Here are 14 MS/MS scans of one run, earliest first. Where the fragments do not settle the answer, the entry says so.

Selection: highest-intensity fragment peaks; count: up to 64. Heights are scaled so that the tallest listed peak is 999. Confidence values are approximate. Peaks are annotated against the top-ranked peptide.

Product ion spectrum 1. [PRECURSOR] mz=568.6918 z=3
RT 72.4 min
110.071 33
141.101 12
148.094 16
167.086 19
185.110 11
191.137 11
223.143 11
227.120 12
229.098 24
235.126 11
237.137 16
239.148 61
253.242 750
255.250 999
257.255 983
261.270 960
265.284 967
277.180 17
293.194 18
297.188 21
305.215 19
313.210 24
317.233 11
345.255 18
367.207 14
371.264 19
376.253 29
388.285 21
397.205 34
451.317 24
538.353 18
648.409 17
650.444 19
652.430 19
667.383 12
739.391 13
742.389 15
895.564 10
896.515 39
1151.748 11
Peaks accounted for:
305.215: cleaved tag
376.253: b(1)
451.317: y(1)
538.353: y(2)
896.515: y(5)
Candidate: [+304.2071]-AK[+304.2071]PNFSK[+304.2071]
Posterior probability: 0.90
Organism: Cricetulus griseus | Observed mass: 1703.054 Da | Stretches of unproven order: P3-F5

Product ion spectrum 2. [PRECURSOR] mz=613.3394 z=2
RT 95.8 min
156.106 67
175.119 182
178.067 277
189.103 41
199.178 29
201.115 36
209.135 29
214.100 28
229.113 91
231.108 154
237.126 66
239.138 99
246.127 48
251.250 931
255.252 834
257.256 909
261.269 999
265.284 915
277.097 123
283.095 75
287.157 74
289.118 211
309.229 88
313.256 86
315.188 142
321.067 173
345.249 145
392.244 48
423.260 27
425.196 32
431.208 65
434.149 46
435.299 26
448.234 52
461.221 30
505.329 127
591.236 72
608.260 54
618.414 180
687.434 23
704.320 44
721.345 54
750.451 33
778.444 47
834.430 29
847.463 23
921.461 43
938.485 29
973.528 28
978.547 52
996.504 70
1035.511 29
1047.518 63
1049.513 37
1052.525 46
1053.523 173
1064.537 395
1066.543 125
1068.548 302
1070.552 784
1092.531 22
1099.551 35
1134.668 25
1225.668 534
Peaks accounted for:
175.119: y(1)
392.244: b(1)
431.208: y(3)-NH3
448.234: y(3)
505.329: b(2)
591.236: y(4)-NH3
608.260: y(4)
618.414: b(3)
704.320: y(5)-NH3
721.345: y(5)
750.451: a(4)
778.444: b(4)
834.430: y(6)
938.485: b(5)
1225.668: prec
Candidate: [+304.2071]-SILC[+57.0215]C[+57.0215]LR
Posterior probability: 0.90
Observed mass: 1224.664 Da | Stretches of unproven order: none

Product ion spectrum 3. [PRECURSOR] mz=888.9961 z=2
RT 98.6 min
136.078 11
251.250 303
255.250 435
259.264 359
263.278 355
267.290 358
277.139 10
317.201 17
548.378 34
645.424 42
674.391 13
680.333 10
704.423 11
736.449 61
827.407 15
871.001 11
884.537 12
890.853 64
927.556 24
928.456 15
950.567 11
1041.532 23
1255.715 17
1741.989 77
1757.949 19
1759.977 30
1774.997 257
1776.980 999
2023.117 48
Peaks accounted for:
680.333: b(3)
736.449: y(4)
827.407: b(4)
928.456: b(5)
950.567: y(6)
1041.532: b(6)
1776.980: prec
Candidate: [+304.2071]-TC[+57.0215]NFTLPSTK[+304.2071]
Posterior probability: 0.90
Observed mass: 1775.978 Da | Stretches of unproven order: T1-N3, P7-K10

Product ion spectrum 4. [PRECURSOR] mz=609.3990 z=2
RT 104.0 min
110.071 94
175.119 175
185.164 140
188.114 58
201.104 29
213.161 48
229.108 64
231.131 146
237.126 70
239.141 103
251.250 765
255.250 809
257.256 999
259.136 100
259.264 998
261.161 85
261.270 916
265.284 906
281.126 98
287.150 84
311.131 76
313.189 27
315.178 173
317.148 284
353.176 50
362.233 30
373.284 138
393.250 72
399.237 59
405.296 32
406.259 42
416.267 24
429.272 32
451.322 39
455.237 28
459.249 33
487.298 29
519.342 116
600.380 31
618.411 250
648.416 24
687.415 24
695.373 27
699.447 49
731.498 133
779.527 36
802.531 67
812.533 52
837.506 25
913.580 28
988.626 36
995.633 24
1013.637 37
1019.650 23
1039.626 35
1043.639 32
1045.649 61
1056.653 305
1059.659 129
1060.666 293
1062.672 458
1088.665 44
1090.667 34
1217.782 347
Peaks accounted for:
175.119: y(1)
399.237: y(3)-NH3
406.259: b(1)
416.267: y(3)
487.298: y(4)
519.342: b(2)
600.380: y(5)
618.411: b(3)
699.447: y(6)
731.498: b(4)
802.531: b(5)
812.533: y(7)
913.580: b(6)-NH3
1217.782: prec
Candidate: [+304.2071]-TLVLAQIR
Posterior probability: 0.90
Organism: Cricetulus griseus | Observed mass: 1216.783 Da | Stretches of unproven order: Q6-I7

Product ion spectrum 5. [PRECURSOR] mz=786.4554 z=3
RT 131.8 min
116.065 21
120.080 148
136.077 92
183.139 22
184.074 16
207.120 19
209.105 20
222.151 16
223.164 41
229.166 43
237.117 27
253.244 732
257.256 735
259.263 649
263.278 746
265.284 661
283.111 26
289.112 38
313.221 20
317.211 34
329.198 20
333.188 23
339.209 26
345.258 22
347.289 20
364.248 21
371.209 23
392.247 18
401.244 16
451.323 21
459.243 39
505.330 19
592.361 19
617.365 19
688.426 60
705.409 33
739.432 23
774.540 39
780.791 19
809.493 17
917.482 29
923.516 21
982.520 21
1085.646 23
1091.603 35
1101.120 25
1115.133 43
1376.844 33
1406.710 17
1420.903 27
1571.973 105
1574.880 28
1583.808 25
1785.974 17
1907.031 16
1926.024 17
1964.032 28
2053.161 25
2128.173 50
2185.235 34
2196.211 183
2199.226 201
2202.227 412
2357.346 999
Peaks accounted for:
120.080: Imm-F
364.248: a(1)
392.247: b(1)
451.323: y(1)
505.330: b(2)
592.361: b(3)
688.426: y(9)²⁺
739.432: b(4)
774.540: y(4)
780.791: prec-NH3³⁺
982.520: b(6)
1583.808: b(11)
1907.031: b(14)
2357.346: prec
Candidate: [+304.2071]-SLSFQDMNLSRPLLK[+304.2071]
Posterior probability: 0.90
Organism: Cricetulus griseus | Observed mass: 2356.344 Da | Stretches of unproven order: Q5-D6, M7-R11, P12-L14

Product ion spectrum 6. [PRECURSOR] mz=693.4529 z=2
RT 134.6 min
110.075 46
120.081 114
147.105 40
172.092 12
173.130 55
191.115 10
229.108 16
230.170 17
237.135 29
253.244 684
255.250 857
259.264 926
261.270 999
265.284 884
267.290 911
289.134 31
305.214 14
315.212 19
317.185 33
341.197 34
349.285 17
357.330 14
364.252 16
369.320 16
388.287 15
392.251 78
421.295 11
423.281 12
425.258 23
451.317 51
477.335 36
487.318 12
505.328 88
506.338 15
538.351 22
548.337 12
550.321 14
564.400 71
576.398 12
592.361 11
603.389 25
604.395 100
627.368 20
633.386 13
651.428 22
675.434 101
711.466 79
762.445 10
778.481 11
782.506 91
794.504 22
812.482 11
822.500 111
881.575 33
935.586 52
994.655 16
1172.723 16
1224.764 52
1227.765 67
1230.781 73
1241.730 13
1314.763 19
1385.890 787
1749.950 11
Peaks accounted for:
120.081: Imm-F
305.214: cleaved tag
364.252: a(1)
451.317: y(1)
477.335: a(2)
487.318: b(2)-H2O
505.328: b(2)
564.400: y(2)
576.398: a(3)
604.395: b(3)
675.434: b(4)
711.466: y(3)
782.506: y(4)
794.504: a(5)
822.500: b(5)
881.575: y(5)
935.586: b(6)
994.655: y(6)
1385.890: prec
Candidate: [+304.2071]-SLVAFLK[+304.2071]
Posterior probability: 0.90
Observed mass: 1384.891 Da | Stretches of unproven order: none

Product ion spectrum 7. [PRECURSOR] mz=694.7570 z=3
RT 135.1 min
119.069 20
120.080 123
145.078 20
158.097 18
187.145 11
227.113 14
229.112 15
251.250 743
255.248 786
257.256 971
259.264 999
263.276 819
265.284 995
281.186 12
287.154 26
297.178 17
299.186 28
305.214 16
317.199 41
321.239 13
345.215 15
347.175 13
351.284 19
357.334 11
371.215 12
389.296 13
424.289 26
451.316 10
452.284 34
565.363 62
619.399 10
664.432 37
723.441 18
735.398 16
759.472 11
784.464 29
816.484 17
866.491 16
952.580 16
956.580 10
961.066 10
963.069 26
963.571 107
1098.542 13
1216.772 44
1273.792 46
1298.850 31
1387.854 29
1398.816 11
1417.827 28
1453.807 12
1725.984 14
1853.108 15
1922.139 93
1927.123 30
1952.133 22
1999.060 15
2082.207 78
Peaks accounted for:
120.080: Imm-F
305.214: cleaved tag
424.289: a(1)
451.316: y(1)
452.284: b(1)
565.363: b(2)
664.432: b(3)
723.441: b(7)²⁺
784.464: y(3)
816.484: b(8)²⁺
866.491: b(5)
1216.772: y(4)
Candidate: [+304.2071]-FLVSDK[+304.2071]FWK[+304.2071]
Posterior probability: 0.90
Observed mass: 2081.249 Da | Stretches of unproven order: S4-D5

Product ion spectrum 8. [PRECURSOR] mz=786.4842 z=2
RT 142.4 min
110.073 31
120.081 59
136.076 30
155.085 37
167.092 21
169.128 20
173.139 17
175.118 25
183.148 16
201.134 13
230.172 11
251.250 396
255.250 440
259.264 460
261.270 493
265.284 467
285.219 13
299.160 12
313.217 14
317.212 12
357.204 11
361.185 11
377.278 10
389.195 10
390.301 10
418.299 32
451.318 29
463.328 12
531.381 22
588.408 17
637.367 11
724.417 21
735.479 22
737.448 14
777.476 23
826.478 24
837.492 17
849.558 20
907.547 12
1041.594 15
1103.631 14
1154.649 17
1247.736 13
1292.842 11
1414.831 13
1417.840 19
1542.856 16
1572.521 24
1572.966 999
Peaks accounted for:
120.081: Imm-F
390.301: a(1)
418.299: b(1)
451.318: y(1)
531.381: b(2)
588.408: b(3)
724.417: y(4)
735.479: b(4)
777.476: prec-H2O²⁺
837.492: y(5)
1041.594: y(7)
1103.631: b(8)-H2O
Candidate: [+304.2071]-LLGFLGSEK[+304.2071]
Posterior probability: 0.90
Observed mass: 1570.954 Da | Stretches of unproven order: G6-E8

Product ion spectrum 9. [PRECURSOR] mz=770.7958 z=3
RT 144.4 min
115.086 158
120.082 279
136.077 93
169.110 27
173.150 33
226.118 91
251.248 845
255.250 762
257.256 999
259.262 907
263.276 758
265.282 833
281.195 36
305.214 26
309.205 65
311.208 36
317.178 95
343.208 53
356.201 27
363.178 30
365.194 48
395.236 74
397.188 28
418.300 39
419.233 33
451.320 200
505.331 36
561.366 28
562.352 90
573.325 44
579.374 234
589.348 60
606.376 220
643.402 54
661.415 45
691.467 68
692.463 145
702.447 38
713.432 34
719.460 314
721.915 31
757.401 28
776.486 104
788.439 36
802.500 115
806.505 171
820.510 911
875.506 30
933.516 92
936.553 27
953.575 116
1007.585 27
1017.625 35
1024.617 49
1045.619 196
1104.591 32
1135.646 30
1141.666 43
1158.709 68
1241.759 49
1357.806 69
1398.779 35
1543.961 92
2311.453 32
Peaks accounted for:
120.082: Imm-F
305.214: cleaved tag
395.236: y(4)-NH3²⁺
418.300: b(1)
451.320: y(1)
505.331: b(2)
561.366: y(2)-H2O
562.352: y(2)-NH3
579.374: y(2)
606.376: b(3)
691.467: a(4)
692.463: y(3)
719.460: b(4)
802.500: b(5)-H2O
806.505: y(4)
820.510: b(5)
936.553: y(5)-NH3
953.575: y(5)
1007.585: y(6)-NH3
1017.625: a(7)
1024.617: y(6)
1045.619: b(7)
1135.646: y(7)-NH3
1141.666: b(8)-NH3
1158.709: b(8)
1357.806: b(10)
Candidate: [+304.2071]-LSTITPQIQAFNLQK[+304.2071]
Posterior probability: 0.99
Observed mass: 2309.366 Da | Stretches of unproven order: P6-Q7

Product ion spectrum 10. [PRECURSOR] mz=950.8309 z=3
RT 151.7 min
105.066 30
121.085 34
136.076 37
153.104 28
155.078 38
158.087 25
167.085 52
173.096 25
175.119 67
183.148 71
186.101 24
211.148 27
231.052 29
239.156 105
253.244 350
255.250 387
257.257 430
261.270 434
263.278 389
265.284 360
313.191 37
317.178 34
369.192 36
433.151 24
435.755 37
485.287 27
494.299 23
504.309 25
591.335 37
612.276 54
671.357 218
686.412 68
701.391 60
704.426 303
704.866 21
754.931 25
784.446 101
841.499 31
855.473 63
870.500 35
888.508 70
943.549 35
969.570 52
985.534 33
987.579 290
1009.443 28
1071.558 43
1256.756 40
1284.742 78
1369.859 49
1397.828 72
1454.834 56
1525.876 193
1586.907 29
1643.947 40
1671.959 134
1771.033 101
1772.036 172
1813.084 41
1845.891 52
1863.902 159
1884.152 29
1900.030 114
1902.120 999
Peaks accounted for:
136.076: Imm-Y
175.119: y(1)
494.299: internal-PSVPL
504.309: b(2)
591.335: b(3)
671.357: y(5)
686.412: b(4)-H2O
704.426: b(4)
784.446: y(6)
855.473: y(7)
870.500: b(6)-H2O
888.508: b(6)
969.570: b(7)-H2O
987.579: b(7)
1071.558: y(9)
1256.756: a(10)
1284.742: b(10)
1845.891: y(16)-H2O
1863.902: y(16)
Candidate: [+304.2071]-AQSLPSVPLSC[+57.0215]ATYSEALPNWVR
Posterior probability: 0.99
Observed mass: 2849.471 Da | Stretches of unproven order: A1-Q2, P5-S6, P8-S10, C11-Y14, S15-E16, P19-V22

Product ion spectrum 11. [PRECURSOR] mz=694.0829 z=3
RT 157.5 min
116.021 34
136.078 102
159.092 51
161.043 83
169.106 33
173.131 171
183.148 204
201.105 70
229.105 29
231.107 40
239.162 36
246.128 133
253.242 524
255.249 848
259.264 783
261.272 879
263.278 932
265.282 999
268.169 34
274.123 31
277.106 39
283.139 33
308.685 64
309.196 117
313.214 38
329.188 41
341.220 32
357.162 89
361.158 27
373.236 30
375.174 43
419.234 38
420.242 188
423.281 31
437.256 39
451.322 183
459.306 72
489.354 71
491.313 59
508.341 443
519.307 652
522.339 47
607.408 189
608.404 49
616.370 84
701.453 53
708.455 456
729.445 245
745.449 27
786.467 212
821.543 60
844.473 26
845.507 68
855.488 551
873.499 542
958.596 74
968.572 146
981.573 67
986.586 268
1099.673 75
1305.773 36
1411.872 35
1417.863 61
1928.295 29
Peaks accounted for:
420.242: b(1)
451.322: y(1)
491.313: a(2)
508.341: y(2)
519.307: b(2)
607.408: y(3)
616.370: b(3)
701.453: a(4)
708.455: y(4)
729.445: b(4)
786.467: b(5)
821.543: y(5)
845.507: a(6)
855.488: b(6)-H2O
873.499: b(6)
968.572: b(7)-H2O
981.573: y(6)
986.586: b(7)
1099.673: b(8)
Candidate: [+304.2071]-DVPIGSIIC[+57.0215]ITVGK[+304.2071]
Posterior probability: 0.99
Organism: Cricetulus griseus | Observed mass: 2079.227 Da | Stretches of unproven order: none

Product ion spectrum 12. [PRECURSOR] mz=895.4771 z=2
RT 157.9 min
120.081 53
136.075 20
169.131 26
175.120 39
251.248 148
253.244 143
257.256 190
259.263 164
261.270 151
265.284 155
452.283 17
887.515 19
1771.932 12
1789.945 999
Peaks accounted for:
120.081: Imm-F
175.120: y(1)
452.283: b(1)
1789.945: prec
Candidate: [+304.2071]-FVSSFMSELSPVR
Posterior probability: 0.60
Observed mass: 1788.940 Da

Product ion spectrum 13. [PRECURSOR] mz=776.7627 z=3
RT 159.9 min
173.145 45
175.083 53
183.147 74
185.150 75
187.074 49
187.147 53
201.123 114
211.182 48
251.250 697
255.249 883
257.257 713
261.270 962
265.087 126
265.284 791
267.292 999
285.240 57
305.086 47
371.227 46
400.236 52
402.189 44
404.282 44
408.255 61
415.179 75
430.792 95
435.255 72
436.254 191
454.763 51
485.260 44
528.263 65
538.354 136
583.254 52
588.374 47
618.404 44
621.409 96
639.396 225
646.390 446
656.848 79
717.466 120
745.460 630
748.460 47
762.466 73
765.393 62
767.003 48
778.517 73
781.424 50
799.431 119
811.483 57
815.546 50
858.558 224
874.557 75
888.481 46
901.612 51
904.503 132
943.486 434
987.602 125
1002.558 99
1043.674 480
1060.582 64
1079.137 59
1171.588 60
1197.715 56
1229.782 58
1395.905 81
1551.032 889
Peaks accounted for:
408.255: a(1)
436.254: b(1)
538.354: y(2)
618.404: a(3)
639.396: y(3)
646.390: b(3)
717.466: a(4)
745.460: b(4)
781.424: y(4)-H2O
799.431: y(4)
858.558: b(5)
943.486: y(6)
987.602: b(6)
1171.588: y(8)
Candidate: [+304.2071]-MPLVLEGLDLGSC[+57.0215]TSK[+304.2071]
Posterior probability: 0.99
Organism: Cricetulus griseus | Observed mass: 2327.266 Da | Stretches of unproven order: P2-L3, G7-L8, D9-L10, G11-S12, S15-K16

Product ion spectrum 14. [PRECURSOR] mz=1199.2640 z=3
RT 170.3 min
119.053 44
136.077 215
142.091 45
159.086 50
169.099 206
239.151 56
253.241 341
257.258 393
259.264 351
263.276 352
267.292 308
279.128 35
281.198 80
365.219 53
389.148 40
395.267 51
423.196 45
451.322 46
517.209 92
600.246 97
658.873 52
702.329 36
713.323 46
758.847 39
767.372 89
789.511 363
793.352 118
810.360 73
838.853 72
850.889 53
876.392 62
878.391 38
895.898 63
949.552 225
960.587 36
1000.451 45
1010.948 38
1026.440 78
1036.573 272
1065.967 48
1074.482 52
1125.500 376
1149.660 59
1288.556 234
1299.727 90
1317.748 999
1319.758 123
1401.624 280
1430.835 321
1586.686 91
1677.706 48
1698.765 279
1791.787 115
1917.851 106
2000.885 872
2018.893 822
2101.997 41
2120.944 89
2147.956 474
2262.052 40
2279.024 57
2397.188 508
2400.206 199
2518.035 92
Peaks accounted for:
136.077: Imm-Y
169.099: internal-PA
389.148: internal-LDC[+57.0215]
395.267: y(4)²⁺
451.322: y(1)
517.209: internal-DC[+57.0215]LQ
789.511: y(4)
810.360: b(4)
949.552: y(5)
1026.440: b(6)
1036.573: y(6)
1125.500: b(7)
1149.660: y(7)
1288.556: b(8)
1299.727: y(9)-H2O
1317.748: y(9)
1401.624: b(9)
1430.835: y(10)
1917.851: b(13)
2000.885: b(14)-H2O
2018.893: b(14)
2147.956: b(15)-H2O
2262.052: b(16)-NH3
2279.024: b(16)
Candidate: [+304.2071]-QC[+57.0215]GC[+57.0215]SEVYLDC[+57.0215]LQTFLPALSC[+57.0215]PLQK[+304.2071]
Posterior probability: 0.99
Organism: Cricetulus griseus | Observed mass: 3594.770 Da | Stretches of unproven order: Q1-C4, S5-E6, D10-Q13, P17-A18, P22-Q24

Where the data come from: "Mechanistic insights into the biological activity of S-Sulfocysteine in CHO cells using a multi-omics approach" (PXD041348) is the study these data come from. Sample source (organism): Cricetulus griseus. Conditions of this sample: run type: fraction series; strain: CHO-K1 GS; material: cells; extract: tryptic peptides, high pH reversed-phase fraction; fraction: fraction 4. Protein digestion was performed with trypsin. For these measurements the instrument was timsTOF Pro.